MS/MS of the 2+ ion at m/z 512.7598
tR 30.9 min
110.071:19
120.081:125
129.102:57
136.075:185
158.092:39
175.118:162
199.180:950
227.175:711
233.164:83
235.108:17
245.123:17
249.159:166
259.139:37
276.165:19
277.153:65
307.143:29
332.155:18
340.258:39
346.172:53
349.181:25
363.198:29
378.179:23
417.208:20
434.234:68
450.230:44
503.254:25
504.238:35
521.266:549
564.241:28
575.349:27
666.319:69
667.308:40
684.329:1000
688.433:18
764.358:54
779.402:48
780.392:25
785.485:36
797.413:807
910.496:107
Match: M[+15.9949]TRVSASTR (0.90)
Mass error: -7.9 ppm
Intensity explained: 18%
Backbone bonds with an ion: 5 of 8
Measured neutral mass: 1023.505 Da
Residues whose order the peaks leave open: M1-V4
Peak assignments: 158.092 = y1-17, 175.118 = y1, 259.139 = y2-17, 276.165 = y2, 346.172 = y3-17, 363.198 = y3, 417.208 = y4-17, 434.234 = y4, 503.254 = y5-18, 504.238 = y5-17, 521.266 = y5

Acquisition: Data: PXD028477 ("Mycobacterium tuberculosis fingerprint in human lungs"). Species in the dataset: Homo sapiens and Mycobacterium tuberculosis H37Rv. Conditions of this sample: material: exhaled breath condensate; extract: total protein, trypsin digest. Digestion enzyme: trypsin. The instrument used was Q Exactive HF-X.